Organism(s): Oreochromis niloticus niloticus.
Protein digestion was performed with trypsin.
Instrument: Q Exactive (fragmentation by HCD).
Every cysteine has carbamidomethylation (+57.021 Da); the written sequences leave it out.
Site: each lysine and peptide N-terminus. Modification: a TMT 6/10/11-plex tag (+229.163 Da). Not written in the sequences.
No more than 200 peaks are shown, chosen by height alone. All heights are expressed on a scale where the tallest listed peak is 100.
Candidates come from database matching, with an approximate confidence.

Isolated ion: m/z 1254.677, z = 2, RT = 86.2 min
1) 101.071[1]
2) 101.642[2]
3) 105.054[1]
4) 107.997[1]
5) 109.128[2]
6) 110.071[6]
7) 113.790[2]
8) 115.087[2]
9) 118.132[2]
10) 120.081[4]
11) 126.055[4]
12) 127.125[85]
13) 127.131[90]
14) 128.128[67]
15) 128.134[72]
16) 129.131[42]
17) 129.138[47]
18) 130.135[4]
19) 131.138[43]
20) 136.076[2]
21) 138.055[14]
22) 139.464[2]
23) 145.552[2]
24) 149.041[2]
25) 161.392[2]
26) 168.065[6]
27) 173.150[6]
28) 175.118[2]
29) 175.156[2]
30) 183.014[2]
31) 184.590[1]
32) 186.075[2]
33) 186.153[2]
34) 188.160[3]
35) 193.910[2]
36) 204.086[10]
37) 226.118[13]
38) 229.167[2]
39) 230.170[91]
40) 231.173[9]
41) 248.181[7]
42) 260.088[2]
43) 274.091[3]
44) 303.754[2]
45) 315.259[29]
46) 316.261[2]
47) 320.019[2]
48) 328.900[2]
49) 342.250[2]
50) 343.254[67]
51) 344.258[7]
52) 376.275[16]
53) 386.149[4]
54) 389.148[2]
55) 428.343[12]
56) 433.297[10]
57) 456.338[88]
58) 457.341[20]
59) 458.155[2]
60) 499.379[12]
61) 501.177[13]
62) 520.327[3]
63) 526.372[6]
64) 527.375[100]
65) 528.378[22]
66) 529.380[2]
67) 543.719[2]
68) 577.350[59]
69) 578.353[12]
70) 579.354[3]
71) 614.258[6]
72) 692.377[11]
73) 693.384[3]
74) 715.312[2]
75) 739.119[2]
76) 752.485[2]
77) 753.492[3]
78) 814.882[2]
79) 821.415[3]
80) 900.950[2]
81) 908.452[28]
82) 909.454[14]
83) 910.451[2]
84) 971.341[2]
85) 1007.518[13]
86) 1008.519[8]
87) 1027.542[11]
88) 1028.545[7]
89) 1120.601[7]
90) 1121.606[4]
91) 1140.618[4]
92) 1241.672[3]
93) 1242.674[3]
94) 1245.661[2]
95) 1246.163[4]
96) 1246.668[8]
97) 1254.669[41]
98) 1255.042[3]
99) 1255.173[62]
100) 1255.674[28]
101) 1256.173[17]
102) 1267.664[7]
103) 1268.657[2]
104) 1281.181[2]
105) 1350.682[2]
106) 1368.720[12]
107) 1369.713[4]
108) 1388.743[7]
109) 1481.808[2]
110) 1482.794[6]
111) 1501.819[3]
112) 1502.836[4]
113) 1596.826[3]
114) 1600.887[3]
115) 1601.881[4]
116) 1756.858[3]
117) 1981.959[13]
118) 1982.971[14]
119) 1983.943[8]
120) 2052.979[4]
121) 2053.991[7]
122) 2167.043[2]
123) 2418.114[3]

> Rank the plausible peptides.
LLAPQCDITFLVSEDGSGK
Certainty: 0.99

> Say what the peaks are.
{"101.071": "imm. Q", "120.081": "imm. F", "127.125": "reporter", "127.131": "reporter", "128.128": "reporter", "128.134": "reporter", "129.131": "reporter", "129.138": "reporter", "130.135": "reporter", "131.138": "reporter", "226.118": "PQ internal", "230.170": "intact tag", "231.173": "intact tag iso1", "260.088": "DGS internal", "315.259": "a1", "316.261": "a1 iso1", "343.254": "b1", "344.258": "b1 iso1", "376.275": "y1", "386.149": "PQC internal", "389.148": "CDI internal", "428.343": "a2", "433.297": "y2", "456.338": "b2", "457.341": "b2 iso1", "499.379": "a3", "501.177": "PQCD internal", "520.327": "y3", "527.375": "b3", "528.378": "b3 iso1", "529.380": "b3 iso2", "577.350": "y4", "578.353": "y4 iso1", "579.354": "y4 iso2", "614.258": "PQCDI internal", "692.377": "y5", "693.384": "y5 iso1", "752.485": "b5", "821.415": "y6", "908.452": "y7", "909.454": "y7 iso1", "910.451": "y7 iso2", "1007.518": "y8", "1008.519": "y8 iso1", "1027.542": "b7", "1028.545": "b7 iso1", "1120.601": "y9", "1121.606": "y9 iso1", "1140.618": "b8", "1241.672": "b9", "1242.674": "b9 iso1", "1245.661": "prec-18^2", "1246.163": "prec-18^2 iso1", "1246.668": "prec-18^2 iso2", "1254.669": "prec^2", "1255.173": "prec^2 iso1", "1255.674": "prec^2 iso2", "1256.173": "prec^2 iso3", "1267.664": "y10", "1268.657": "y10 iso1", "1368.720": "y11", "1369.713": "y11 iso1", "1388.743": "b10", "1481.808": "y12", "1501.819": "b11", "1596.826": "y13", "1600.887": "b12", "1601.881": "b12 iso1", "1756.858": "y14", "1981.959": "y16", "1982.971": "y16 iso1"}

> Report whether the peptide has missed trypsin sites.
None present.

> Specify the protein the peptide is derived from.
Phosphotransferase (LOC100690676, I3KL21), residues 399 to 417.

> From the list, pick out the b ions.
b1, b2, b3, b5, b7, b8, b9, b10, b11 and b12.